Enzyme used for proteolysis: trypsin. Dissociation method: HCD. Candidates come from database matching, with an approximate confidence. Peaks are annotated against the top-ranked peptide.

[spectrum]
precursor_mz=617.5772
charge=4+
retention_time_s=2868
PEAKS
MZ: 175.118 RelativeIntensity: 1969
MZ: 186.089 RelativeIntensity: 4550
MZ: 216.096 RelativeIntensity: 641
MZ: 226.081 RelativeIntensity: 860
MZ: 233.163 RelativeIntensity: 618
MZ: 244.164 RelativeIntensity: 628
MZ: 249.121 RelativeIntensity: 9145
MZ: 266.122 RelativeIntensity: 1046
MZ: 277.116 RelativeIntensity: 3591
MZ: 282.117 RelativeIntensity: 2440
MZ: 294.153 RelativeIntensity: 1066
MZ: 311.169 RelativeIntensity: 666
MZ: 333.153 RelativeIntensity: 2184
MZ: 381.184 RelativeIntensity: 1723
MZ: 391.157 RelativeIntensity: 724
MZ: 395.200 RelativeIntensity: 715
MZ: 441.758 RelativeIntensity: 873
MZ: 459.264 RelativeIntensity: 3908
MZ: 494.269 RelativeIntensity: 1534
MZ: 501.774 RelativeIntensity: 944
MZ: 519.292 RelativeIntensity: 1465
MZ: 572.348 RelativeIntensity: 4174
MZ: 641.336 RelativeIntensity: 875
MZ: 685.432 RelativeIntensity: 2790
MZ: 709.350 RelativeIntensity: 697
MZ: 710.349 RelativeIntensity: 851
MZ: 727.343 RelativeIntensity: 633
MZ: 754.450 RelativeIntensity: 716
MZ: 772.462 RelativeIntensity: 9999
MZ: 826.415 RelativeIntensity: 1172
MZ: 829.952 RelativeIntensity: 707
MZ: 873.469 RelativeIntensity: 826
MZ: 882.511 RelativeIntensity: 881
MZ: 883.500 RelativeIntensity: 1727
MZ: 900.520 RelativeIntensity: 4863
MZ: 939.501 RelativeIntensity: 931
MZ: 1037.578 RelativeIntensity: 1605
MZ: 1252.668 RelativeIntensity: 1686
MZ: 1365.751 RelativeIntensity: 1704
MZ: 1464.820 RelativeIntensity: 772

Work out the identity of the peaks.
175.118 [y1], 216.096 [SQ internal], 249.121 [a2], 266.122 [QH internal], 277.116 [b2], 282.117 [SH(cam) internal], 294.153 [H(cam)V internal], 333.153 [NAF internal], 381.184 [SH(cam)V internal], 391.157 [b3], 395.200 [LSH(cam) internal], 441.758 [y8-18^2], 459.264 [y4], 494.269 [LSH(cam)V internal], 519.292 [y9^2], 572.348 [y5], 685.432 [y6], 754.450 [y7-18], 772.462 [y7], 829.952 [y14^2], 873.469 [y15^2], 882.511 [y8-18], 883.500 [y8-17], 900.520 [y8], 1037.578 [y9], 1252.668 [y11], 1365.751 [y12], 1464.820 [y13]

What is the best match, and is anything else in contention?
FENAFLSH(cam)VISQHQSLLGNIR
Match confidence: 0.90
Runners-up: nothing close

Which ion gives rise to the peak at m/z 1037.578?
m/z: 1037.578 | Ion: y9 | Description: the last 9 residues (HQSLLGNIR), charge 1+

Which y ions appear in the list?
y1, y4, y5, y6, y7, y8, y9, y11, y12, y13, y14 and y15.

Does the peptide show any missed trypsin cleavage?
None.